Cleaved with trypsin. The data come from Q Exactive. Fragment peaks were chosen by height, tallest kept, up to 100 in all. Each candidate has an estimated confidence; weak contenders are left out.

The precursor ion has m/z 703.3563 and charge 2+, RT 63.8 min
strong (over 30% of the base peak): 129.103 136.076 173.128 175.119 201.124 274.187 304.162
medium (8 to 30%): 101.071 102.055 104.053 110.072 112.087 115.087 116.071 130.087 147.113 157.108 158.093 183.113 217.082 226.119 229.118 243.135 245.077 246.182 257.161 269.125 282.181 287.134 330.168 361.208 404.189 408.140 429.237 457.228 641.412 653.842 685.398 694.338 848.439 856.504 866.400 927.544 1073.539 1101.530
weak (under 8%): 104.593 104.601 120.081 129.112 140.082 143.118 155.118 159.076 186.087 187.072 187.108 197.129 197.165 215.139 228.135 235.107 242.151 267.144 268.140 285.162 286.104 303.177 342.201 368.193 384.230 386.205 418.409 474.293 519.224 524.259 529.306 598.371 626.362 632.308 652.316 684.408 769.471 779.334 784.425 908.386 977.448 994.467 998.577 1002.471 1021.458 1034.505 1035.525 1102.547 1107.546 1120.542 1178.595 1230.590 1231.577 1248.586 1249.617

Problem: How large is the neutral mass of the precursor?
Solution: The calculation (m/z − 1.00728) × 2 returns 1404.698 Da.

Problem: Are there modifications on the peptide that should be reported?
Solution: The answer is no.

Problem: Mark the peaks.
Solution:
y1 175.119
y3 303.177
y6 641.412
y7 769.471
y8 856.504
y9 927.544
y10 998.577
b2 245.077
b3 408.140
y1-H2O 157.108
y1-NH3 158.093
a2 217.082
KGA internal 257.161
ASQ-H2O internal 269.125
ASQ internal 287.134
Q immonium 101.071
E immonium 102.055
R-NH3 immonium 112.087
R immonium 129.112
Y immonium 136.076

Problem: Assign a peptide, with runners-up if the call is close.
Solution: DEYAASQPLKGAR, 98%
Probably co-isolated: RQVLEASMGEER (2+, m/z 702.85): y2 304.162, b5 626.362, y7 779.334, y8 908.386, y9 1021.458, b11 1230.590, y11 1248.586